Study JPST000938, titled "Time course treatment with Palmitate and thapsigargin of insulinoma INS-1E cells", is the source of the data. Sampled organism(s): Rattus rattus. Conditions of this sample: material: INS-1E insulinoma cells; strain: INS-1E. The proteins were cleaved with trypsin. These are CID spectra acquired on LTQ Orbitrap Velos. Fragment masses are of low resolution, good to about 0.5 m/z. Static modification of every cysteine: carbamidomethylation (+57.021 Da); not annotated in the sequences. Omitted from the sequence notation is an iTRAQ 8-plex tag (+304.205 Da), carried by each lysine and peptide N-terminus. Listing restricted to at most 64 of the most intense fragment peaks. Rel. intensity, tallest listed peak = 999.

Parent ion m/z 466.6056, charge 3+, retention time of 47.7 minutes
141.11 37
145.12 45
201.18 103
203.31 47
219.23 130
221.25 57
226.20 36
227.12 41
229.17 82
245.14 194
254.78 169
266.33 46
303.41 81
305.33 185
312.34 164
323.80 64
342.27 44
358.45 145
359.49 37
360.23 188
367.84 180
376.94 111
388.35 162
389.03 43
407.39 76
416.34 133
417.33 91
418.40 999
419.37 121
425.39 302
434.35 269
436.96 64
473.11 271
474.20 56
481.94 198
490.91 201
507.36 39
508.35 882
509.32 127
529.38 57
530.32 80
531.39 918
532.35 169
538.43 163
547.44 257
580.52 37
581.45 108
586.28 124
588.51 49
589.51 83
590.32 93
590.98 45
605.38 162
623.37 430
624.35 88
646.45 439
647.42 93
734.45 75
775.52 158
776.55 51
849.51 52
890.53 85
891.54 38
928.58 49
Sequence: LLDEDGK (high, 99%)
Precursor mass error: -5.2 ppm
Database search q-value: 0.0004
Observed mass: 1396.795 Da
Peak assignments:
226.20: y1^2+
508.35: y2
254.78: y2^2+
623.37: y3
312.34: y3^2+
376.94: y4^2+
490.91: y6^2+
418.40: b1
531.39: b2
646.45: b3
775.52: b4
388.35: b4^2+
890.53: b5
605.38: y3-H2O
734.45: y4-H2O
367.84: y4-H2O^2+
849.51: y5-H2O
425.39: y5-H2O^2+
481.94: y6-H2O^2+
436.96: b5-H2O^2+
434.35: y5^2+ or y1-NH3
419.37: b1 M+1
509.32: y2 M+1
532.35: b2 M+1
624.35: y3 M+1
647.42: b3 M+1
776.55: b4 M+1
891.54: b5 M+1